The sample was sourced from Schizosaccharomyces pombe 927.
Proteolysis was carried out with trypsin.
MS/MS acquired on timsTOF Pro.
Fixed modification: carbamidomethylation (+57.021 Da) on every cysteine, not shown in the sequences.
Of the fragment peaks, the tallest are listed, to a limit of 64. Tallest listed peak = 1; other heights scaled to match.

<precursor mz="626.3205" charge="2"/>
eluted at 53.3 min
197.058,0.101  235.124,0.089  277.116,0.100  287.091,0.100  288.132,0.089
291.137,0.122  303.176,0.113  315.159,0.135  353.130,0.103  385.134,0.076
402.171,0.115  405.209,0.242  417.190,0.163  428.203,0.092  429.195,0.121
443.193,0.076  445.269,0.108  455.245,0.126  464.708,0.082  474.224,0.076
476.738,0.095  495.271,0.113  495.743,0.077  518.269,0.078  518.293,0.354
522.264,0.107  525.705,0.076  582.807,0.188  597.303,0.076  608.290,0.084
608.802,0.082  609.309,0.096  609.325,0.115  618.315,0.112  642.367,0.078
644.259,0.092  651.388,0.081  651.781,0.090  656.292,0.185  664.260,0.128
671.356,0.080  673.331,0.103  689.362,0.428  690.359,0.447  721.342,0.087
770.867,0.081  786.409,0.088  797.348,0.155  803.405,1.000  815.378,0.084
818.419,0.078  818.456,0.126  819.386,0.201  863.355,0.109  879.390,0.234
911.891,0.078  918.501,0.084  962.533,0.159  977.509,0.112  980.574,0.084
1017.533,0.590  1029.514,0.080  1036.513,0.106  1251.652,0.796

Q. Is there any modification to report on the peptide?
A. No.

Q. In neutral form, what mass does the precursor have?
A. 1250.626 Da, where the mass equals 2 times (m/z − 1.00728).

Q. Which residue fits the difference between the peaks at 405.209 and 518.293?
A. The separation is 113.084, consistent with leucine or isoleucine (L/I) at residue mass 113.084.

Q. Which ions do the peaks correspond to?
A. y(4) 405.209, y(5) 518.293, y(7) 689.362, y(8) 803.405, y(10) 1017.533, y(11)^2+ 582.807, y(7)-H2O 671.356

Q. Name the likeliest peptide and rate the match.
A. SFTINGNIGNSK, 99%

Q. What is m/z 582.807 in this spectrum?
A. The ion at m/z 582.807 is y(11)^2+, corresponding to the last 11 residues (FTINGNIGNSK), charge 2+.

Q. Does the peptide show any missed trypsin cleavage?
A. Count: 0.

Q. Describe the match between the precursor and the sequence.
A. The m/z calculates to 626.3200, so the error is +0.7 ppm.